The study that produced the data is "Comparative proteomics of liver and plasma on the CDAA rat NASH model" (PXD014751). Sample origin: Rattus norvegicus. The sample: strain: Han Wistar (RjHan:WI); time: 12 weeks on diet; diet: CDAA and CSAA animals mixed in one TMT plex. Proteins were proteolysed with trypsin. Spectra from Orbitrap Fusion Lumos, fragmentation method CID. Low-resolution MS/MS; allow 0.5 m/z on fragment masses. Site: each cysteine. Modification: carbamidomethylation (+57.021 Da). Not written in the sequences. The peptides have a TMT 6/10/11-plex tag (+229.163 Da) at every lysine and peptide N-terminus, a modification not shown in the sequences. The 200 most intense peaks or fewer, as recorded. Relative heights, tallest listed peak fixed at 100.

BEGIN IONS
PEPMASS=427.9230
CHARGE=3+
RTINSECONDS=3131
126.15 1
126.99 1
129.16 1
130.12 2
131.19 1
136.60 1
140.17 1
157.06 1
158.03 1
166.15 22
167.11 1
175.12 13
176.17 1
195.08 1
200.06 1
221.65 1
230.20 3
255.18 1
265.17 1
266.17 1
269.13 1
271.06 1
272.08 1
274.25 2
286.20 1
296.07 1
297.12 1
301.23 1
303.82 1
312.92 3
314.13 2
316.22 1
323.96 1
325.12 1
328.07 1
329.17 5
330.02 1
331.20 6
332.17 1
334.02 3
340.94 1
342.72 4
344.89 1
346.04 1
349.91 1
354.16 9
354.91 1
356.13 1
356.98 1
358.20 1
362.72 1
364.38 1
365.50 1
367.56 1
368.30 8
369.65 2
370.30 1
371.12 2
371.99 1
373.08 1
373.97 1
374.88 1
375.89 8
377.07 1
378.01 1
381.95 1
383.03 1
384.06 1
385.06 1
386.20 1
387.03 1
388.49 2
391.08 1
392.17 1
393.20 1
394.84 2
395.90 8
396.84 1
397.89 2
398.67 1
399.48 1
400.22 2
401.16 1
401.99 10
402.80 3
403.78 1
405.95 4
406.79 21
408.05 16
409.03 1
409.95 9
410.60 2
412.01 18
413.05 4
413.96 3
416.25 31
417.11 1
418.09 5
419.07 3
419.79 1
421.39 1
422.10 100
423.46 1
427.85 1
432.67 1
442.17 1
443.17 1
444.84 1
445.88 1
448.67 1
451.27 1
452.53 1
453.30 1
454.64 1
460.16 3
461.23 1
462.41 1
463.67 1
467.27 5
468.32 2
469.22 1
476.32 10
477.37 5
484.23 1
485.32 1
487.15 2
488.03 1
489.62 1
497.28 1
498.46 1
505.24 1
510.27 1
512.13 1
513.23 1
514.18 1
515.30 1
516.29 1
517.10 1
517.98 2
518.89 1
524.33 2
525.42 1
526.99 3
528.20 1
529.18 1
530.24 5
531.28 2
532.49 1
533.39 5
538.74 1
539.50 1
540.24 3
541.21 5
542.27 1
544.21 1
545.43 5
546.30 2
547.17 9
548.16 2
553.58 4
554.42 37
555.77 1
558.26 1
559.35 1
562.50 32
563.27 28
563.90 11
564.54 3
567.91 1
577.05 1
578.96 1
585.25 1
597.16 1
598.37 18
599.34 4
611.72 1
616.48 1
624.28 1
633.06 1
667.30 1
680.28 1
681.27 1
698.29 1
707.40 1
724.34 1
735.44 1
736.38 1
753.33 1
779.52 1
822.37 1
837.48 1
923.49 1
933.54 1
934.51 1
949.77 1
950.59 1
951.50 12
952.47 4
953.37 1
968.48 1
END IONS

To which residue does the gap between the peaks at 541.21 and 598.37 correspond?
Subtraction gives 57.16, which matches the residue mass of glycine (G) (57.02).

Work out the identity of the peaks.
175.12 = y1 +R; 331.20 = y2 +R; 166.15 = y2 2+; 460.16 = y3 +E; 547.17 = y4 +S; 342.72 = y5 2+ +H; 329.17 = b1 +V; 541.21 = b3 +VL; 598.37 = b4 +G; 368.30 = b5 2+ +H; 412.01 = b6 2+ +S; 951.50 = b7 +E; 476.32 = b7 2+; 554.42 = b8 2+ +R; 530.24 = y4-NH3; 467.27 = b7-H2O 2+; 545.43 = b8-H2O 2+; 422.10 = parent-H2O 3+; 461.23 = y3 isotope; 531.28 = y4-NH3 isotope; 542.27 = b3 isotope; 548.16 = y4 isotope; 599.34 = b4 isotope; 952.47 = b7 isotope

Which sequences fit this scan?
{"VVLGHSERR": "99%"}

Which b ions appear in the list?
b1, b3, b4, b5, b6, b7 and b8.